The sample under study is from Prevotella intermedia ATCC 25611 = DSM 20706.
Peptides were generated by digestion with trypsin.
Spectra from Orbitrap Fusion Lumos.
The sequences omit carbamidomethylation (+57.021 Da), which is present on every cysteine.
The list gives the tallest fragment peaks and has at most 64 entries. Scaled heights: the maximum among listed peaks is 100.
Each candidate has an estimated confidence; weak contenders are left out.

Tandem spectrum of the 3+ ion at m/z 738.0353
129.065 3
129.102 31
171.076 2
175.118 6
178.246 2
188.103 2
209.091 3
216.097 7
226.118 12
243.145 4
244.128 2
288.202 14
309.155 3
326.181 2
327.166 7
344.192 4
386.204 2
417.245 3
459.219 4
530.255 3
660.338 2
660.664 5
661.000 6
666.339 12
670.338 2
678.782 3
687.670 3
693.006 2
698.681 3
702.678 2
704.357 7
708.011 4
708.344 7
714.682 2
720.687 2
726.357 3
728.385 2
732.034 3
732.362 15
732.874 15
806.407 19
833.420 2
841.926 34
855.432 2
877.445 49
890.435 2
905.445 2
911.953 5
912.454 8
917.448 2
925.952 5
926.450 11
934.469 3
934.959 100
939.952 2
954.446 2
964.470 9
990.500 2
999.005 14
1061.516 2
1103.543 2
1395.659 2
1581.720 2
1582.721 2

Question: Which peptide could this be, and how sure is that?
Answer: TNKN(deam)AAFGSTVRPYSAEELR
Assignment confidence: 0.99

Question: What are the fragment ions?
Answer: y(1) (175.118) | a(2) (188.103) | b(2) (216.097) | NK internal (243.145) | KN(deam) internal (244.128) | y(2) (288.202) | b(3)-H2O (326.181) | b(3)-NH3 (327.166) | b(3) (344.192) | KN(deam)AA internal (386.204) | y(3) (417.245) | b(4) (459.219) | b(5) (530.255) | y(18)^3+ (666.339) | y(6) (704.357) | parent-H2O^3+ (732.034) | parent-NH3^3+ (732.362) | y(13)^2+ (732.874) | y(14)^2+ (806.407) | y(15)-NH3^2+ (833.420) | y(15)^2+ (841.926) | y(16)^2+ (877.445) | y(17)-H2O^2+ (925.952) | y(17)-NH3^2+ (926.450) | y(17)^2+ (934.959) | b(18)-NH3^2+ (954.446) | y(8) (964.470) | y(18)-NH3^2+ (990.500) | y(18)^2+ (999.005) | y(9)-NH3 (1103.543)